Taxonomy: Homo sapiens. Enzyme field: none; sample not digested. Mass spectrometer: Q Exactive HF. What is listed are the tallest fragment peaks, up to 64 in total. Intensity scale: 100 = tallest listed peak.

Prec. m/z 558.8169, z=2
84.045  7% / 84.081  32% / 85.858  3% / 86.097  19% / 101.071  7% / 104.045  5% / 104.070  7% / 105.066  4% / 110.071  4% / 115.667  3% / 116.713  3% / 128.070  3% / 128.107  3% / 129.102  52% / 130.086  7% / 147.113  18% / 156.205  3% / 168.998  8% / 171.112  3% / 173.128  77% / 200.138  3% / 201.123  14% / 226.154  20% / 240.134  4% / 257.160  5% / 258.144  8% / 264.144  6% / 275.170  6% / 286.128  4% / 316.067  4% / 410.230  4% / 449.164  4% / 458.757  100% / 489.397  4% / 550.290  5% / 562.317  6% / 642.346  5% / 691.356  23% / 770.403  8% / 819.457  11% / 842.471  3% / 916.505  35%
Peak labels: {"147.113": "y(1)", "275.170": "y(2)", "562.317": "y(5)", "691.356": "y(6)", "819.457": "y(7)", "410.230": "y(7)(2+)", "916.505": "y(8)", "458.757": "y(8)(2+)", "201.123": "b(2)", "642.346": "b(6)", "842.471": "b(8)", "129.102": "y(1)-18", "130.086": "y(1)-17", "257.160": "y(2)-18", "258.144": "y(2)-17", "173.128": "a(2)", "226.154": "PK internal", "84.045": "E-18 immonium", "84.081": "K-17 immonium", "86.097": "L/I immonium", "101.071": "Q immonium"}
First choice: SIPKESSIQK
Reliability: 0.99
Next best: none close
Mods: none
Chemical formula: C48H85N13O17
Calculated monoisotopic mass: 1115.6186 Da
Backbone bonds with an ion: 7 of 9
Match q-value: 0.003
Protein: Polypeptide N-acetylgalactosaminyltransferase 14 (GALNT14, Q96FL9)
Location: 412-421
Taxon: Homo sapiens
Precursor neutral mass: 1115.619 Da